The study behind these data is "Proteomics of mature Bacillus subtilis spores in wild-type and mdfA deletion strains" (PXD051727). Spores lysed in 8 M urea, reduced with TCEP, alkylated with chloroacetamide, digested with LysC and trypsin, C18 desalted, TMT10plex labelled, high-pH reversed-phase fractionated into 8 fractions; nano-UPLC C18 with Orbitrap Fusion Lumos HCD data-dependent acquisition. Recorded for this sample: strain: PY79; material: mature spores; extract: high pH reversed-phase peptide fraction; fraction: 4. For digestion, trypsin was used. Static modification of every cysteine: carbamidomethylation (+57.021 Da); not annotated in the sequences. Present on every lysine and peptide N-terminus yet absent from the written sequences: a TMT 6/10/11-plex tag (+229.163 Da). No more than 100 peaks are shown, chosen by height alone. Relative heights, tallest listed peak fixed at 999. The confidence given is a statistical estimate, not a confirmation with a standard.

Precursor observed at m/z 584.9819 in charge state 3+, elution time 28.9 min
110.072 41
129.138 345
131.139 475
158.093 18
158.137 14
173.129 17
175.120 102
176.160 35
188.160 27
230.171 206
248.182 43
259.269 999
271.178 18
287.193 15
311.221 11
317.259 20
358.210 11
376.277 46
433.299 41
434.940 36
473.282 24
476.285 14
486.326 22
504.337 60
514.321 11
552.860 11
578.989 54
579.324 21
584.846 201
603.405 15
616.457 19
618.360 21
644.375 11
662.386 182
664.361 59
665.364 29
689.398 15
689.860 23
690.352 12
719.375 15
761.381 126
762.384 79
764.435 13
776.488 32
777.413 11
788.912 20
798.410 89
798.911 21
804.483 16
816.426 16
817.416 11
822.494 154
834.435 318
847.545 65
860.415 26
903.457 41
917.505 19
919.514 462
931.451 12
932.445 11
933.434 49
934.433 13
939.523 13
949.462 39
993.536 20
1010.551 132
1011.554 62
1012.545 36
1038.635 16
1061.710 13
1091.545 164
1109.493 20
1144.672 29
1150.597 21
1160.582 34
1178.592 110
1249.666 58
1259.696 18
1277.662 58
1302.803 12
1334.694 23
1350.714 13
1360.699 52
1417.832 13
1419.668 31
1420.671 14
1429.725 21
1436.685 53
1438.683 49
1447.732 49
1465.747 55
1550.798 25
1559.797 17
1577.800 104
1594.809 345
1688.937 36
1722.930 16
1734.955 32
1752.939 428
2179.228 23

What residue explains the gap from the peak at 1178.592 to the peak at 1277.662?
The gap amounts to 99.070; the matching residue is valine (V) at residue mass 99.068.

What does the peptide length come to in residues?
Number of residues: 12.

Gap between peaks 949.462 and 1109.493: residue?
Delta = 160.031; match: cysteine (C) with carbamidomethylation (residue mass 160.031).

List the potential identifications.
GKCN(+0.98)GDSVTSIR [confident]

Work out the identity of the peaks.
m/z 129.138: tag reporter
m/z 131.139: tag reporter
m/z 158.093: y1-NH3
m/z 175.120: y1
m/z 230.171: intact tag
m/z 271.178: y2-NH3
m/z 287.193: b1
m/z 358.210: y3-NH3
m/z 476.285: y4
m/z 616.457: a2
m/z 644.375: y6-H2O
m/z 662.386: y6
m/z 689.860: b9^2
m/z 690.352: internal KCN(+0.98)G
m/z 776.488: a3
m/z 777.413: y7
m/z 804.483: b3
m/z 816.426: y8-H2O
m/z 817.416: y8-NH3
m/z 834.435: y8
m/z 919.514: b4
m/z 931.451: y9-H2O
m/z 949.462: y9
m/z 1109.493: y10
m/z 1150.597: a7
m/z 1160.582: b7-H2O
m/z 1178.592: b7
m/z 1249.666: a8
m/z 1277.662: b8
m/z 1360.699: b9-H2O
m/z 1447.732: b10-H2O
m/z 1465.747: b10
m/z 1752.939: precursor

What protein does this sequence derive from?
Uncharacterized protein YcgI (ycgI, O31473), residues 183 to 194.

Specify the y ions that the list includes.
y1, y4, y6, y7, y8, y9 and y10.